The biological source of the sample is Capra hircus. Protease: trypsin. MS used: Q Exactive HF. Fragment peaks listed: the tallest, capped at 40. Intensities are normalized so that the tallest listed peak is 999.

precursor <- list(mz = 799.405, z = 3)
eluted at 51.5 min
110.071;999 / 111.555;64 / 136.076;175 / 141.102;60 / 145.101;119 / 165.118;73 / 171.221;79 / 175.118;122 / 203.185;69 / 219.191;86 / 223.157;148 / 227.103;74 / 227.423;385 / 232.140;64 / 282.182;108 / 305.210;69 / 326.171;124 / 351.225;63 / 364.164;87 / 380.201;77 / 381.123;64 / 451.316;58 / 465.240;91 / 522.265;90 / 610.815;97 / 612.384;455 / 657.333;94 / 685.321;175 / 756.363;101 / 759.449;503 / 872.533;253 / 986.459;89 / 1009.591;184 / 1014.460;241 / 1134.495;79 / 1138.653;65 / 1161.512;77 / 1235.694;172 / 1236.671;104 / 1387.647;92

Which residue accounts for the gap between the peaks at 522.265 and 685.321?
Difference 163.056, in line with tyrosine (Y) (residue mass 163.063).

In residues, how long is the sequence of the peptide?
The peptide is 19 residues long.

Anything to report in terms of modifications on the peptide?
Yes, it has an iTRAQ 8-plex tag on the N-terminus and carbamidomethylation on C1.

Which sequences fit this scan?
[iTRAQ8plex]-C[Carbamidomethyl]GYAGSNFPEHIFPALVGR
How sure: 0.99

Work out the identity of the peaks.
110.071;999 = immonium H / 111.555;64 = unknown / 136.076;175 = immonium Y / 141.102;60 = unknown / 145.101;119 = unknown / 165.118;73 = unknown / 171.221;79 = unknown / 175.118;122 = y1+ / 203.185;69 = unknown / 219.191;86 = unknown / 223.157;148 = unknown / 227.103;74 = int. PE / 227.423;385 = unknown / 232.140;64 = y2+ / 282.182;108 = int. PAL / 305.210;69 = cleaved tag / 326.171;124 = unknown / 351.225;63 = unknown / 364.164;87 = unknown / 380.201;77 = unknown / 381.123;64 = unknown / 451.316;58 = unknown / 465.240;91 = b1+ / 522.265;90 = b2+ / 610.815;97 = unknown / 612.384;455 = y6+ / 657.333;94 = a3+ / 685.321;175 = b3+ / 756.363;101 = b4+ / 759.449;503 = y7+ / 872.533;253 = y8+ / 986.459;89 = a7+ / 1009.591;184 = y9+ / 1014.460;241 = b7+ / 1134.495;79 = unknown / 1138.653;65 = y10+ / 1161.512;77 = b8+ / 1235.694;172 = y11+ / 1236.671;104 = unknown / 1387.647;92 = b10+

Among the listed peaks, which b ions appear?
b1, b2, b3, b4, b7, b8 and b10.

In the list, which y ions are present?
y1, y2, y6, y7, y8, y9, y10 and y11.

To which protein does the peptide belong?
Actin-related protein 2 (A0A8C2NUX2), residues 20 to 38 (other genes whose proteins hold it: 3).